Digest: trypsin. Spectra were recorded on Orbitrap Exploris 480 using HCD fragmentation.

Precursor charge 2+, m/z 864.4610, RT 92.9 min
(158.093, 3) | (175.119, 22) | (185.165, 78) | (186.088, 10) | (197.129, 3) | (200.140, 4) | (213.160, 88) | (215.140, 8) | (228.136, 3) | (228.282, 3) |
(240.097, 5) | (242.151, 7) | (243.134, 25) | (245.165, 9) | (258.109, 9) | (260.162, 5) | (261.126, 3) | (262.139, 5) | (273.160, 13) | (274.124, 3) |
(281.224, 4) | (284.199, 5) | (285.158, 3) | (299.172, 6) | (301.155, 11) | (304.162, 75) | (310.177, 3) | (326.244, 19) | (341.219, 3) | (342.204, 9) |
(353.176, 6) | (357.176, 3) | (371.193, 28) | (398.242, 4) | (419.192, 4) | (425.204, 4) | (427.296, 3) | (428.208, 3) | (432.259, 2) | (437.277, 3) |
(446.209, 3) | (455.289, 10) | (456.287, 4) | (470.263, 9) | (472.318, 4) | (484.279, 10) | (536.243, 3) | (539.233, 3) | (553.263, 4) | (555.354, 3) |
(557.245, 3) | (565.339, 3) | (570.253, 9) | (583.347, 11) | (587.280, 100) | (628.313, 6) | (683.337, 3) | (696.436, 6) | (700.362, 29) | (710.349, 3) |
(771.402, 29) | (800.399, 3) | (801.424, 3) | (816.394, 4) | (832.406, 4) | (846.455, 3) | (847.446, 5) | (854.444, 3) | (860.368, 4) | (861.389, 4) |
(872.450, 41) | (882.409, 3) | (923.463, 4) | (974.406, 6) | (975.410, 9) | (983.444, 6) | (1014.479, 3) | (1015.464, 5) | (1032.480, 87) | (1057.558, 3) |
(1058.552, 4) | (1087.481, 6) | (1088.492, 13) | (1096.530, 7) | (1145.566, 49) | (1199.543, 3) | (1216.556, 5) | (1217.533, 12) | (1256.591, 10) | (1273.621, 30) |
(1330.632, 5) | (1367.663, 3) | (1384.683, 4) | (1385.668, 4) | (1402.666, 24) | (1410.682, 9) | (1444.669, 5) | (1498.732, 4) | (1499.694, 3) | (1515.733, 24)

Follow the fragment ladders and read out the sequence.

The precursor sits at m/z 864.4610 with charge 2+, so the neutral mass is 1726.907 Da.

y ladder as read from the C-terminus, with water plus a proton (19.018) as the base:
y1 175.119: +156.101 = R
y2 304.162: +129.043 = E
y3 419.192: +115.030 = D
y5 587.280: +168.088 = a gap that fits A + P (order open)
y6 700.362: +113.082 = L/I
y7 771.402: +71.040 = A
y8 872.450: +101.048 = T
y9 1032.480: +160.030 = C(+57.02)
y10 1145.566: +113.086 = L/I
y11 1273.621: +128.055 = Q
y12 1402.666: +129.045 = E
Delta (MH+ - last y): 325.25 = a gap, left open

The b ladder begins at 1.007 (a proton) and is read from the N-terminus:
b2 213.160: +212.153 = a gap that fits L/I + V (order open)
b3 326.244: +113.084 = L/I
b4 455.289: +129.045 = E
b5 583.347: +128.058 = Q
b6 696.436: +113.089 = L/I

Reading, N- to C-terminus: (212.153 Da)LEQLC[Carbamidomethyl]TAL(168.088 Da)DER (unresolved stretches are given as masses). I and L are not distinguished.

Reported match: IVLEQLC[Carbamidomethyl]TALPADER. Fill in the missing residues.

212.153 = IV (calculated 212.152)
168.088 = PA (calculated 168.090)
Peptide mass: 1726.892 Da (calculated).

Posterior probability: 0.90
Fragment ions:
m/z 587.28: y5
m/z 213.16: b2
m/z 1032.48: y9
m/z 185.17: a2
m/z 304.16: y2
m/z 1145.57: y10
m/z 872.45: y8
m/z 1273.62: y11
m/z 700.36: y6
m/z 771.40: y7
m/z 371.19: int LEQ
m/z 243.13: int LE
m/z 1402.67: y12
m/z 175.12: y1
m/z 326.24: b3
m/z 583.35: b5
m/z 455.29: b4
m/z 484.28: int LEQL
m/z 1256.59: y11-NH3
m/z 258.11: int EQ
m/z 570.25: y5-NH3
m/z 470.26: int VLEQ
m/z 342.20: int VLE
m/z 215.14: int LE-CO
m/z 242.15: int QL
m/z 696.44: b6
m/z 628.31: y11-H2O 2+
m/z 240.10: int EQ-H2O
m/z 1015.46: y9-NH3
m/z 1498.73: y13-NH3
m/z 419.19: y3
m/z 274.12: int LC[Carbamidomethyl]
m/z 427.30: a4
m/z 158.09: y1-NH3
m/z 437.28: b4-H2O
m/z 555.35: a5
m/z 1014.48: y9-H2O
m/z 565.34: b5-H2O
m/z 854.44: y8-H2O
m/z 446.21: int LC[Carbamidomethyl]TA
m/z 683.34: y6-NH3